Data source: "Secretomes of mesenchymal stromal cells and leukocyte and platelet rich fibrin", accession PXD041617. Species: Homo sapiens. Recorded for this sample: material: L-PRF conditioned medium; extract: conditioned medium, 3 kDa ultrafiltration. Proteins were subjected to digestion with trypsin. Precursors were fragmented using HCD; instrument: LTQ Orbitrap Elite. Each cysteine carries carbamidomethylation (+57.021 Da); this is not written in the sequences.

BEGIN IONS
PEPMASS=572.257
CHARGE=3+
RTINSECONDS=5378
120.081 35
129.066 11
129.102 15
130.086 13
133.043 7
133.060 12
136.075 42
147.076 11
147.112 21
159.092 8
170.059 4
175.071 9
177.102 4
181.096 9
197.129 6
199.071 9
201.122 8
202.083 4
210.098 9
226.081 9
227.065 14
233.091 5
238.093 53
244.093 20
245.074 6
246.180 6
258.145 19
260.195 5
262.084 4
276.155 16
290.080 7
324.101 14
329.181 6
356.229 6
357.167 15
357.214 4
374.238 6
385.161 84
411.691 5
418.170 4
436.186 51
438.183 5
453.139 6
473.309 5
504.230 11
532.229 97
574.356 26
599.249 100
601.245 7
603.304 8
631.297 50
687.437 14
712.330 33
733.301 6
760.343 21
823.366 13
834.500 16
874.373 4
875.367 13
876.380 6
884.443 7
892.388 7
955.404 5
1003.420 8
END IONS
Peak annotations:
120.081  F immonium
129.102  y1-18
130.086  y1-17
133.043  C(cam) immonium
136.075  Y immonium
147.112  y1
210.098  a2
227.065  internal ED-18
238.093  b2
244.093  internal DQ
245.074  internal ED
258.145  y2-18
262.084  internal CE-28
276.155  y2
290.080  internal CE
324.101  internal YC
357.167  a3
385.161  b3
411.691  y6-18(2+)
418.170  y3-18
436.186  y3
438.183  b7(2+)
532.229  b4
599.249  y4
603.304  a5
631.297  b5
712.330  y5
760.343  b6
823.366  y6-17
875.367  b7
955.404  y7
1003.420  b8
Best candidate: [+43.0058]-GHFFVEDQIYCEK
Confidence: fairly high
Modified residues: carbamylation on the N-terminus | Molecular formula: C77H107N19O24S | Calculated mass: 1713.7457 Da | Intensity explained: 76% | Cleavages seen: 11 of 12 | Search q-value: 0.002 | Protein match: PDZ and LIM domain protein 1 (PDLIM1, O00151) | Residues: 297-309 | Species: Homo sapiens | Measured neutral mass: 1713.749 Da